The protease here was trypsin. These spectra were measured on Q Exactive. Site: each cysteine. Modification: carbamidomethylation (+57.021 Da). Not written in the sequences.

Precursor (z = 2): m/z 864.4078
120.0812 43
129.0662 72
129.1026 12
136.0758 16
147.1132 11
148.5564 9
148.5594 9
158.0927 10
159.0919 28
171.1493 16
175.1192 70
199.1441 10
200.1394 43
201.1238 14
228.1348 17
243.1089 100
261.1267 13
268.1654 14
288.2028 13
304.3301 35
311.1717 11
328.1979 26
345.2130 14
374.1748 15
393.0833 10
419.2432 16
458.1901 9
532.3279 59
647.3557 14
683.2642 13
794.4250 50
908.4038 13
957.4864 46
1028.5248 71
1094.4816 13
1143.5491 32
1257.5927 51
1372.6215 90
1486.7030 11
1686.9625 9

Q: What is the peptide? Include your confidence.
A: GANIDNDAYFDLMIR
P(correct): 0.99
Not ruled out: -

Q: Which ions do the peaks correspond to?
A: 120.08 (imm(F)); 129.07 (b2); 136.08 (imm(Y)); 158.09 (y1-NH3); 175.12 (y1); 200.14 (int(NI-CO)); 228.13 (int(NI)); 243.11 (b3); 288.20 (y2); 419.24 (y3); 458.19 (int(IDND)); 532.33 (y4); 647.36 (y5); 683.26 (b7-NH3); 794.43 (y6); 957.49 (y7); 1028.52 (y8); 1143.55 (y9); 1257.59 (y10); 1372.62 (y11)

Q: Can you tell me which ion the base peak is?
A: The ion b3 gives the peak at m/z 243.1089; it corresponds to the first 3 residues (GAN), charge 1+.

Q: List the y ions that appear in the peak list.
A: y1, y2, y3, y4, y5, y6, y7, y8, y9, y10 and y11.

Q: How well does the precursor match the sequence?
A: theoretical_mz=864.4065; error=+1.5 ppm.